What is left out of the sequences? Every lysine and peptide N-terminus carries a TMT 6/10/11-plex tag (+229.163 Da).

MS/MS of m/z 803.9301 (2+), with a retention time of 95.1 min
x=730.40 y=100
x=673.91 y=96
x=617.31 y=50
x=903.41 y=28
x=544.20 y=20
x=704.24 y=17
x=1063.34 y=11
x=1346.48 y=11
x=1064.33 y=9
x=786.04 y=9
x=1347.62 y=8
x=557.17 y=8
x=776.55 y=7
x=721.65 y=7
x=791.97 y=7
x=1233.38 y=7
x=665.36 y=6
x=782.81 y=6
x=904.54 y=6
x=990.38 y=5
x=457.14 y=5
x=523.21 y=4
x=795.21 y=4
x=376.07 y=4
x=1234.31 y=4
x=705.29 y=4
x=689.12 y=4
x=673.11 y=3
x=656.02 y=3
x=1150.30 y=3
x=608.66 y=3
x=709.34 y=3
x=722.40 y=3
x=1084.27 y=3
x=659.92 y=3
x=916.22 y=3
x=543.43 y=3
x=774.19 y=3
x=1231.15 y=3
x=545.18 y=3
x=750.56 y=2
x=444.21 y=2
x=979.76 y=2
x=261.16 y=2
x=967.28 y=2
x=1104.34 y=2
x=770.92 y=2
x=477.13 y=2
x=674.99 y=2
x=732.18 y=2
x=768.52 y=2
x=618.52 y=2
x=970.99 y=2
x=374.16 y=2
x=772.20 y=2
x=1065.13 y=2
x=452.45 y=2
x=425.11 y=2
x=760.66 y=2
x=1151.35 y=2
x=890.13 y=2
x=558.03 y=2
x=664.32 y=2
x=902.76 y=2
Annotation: {"y3": 374.16, "y5": 617.31, "y6": 704.24, "y9": 1063.34, "b2": 457.14, "b3": 544.20, "b6": 903.41, "b7": 990.38, "b8": 1104.34, "b9": 1233.38, "b10": 1346.48, "b3 13C": 545.18, "y6 13C": 705.29, "b6 13C": 904.54, "y9 13C": 1064.33, "b9 13C": 1234.31, "b10 13C": 1347.62}
Peptide: NLSPYVSNELLE
Match confidence: very high, 99%
Close rivals: none
Mods: only the fixed ones; Molecular formula: C69[13C]4H116N15[15N]O24; Matched intensity: 36%; Bonds covered: 7 of 11; Species: Homo sapiens; Order not shown by the fragments: N1-L2, P4-V6, L11-E12

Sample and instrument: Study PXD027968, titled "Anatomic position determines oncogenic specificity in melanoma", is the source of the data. Species of origin: Homo sapiens. The sample was digested using trypsin. The fragmentation method was CID, and the measurements were made on Orbitrap Fusion Lumos. Expect fragment mass errors of up to 0.5 m/z.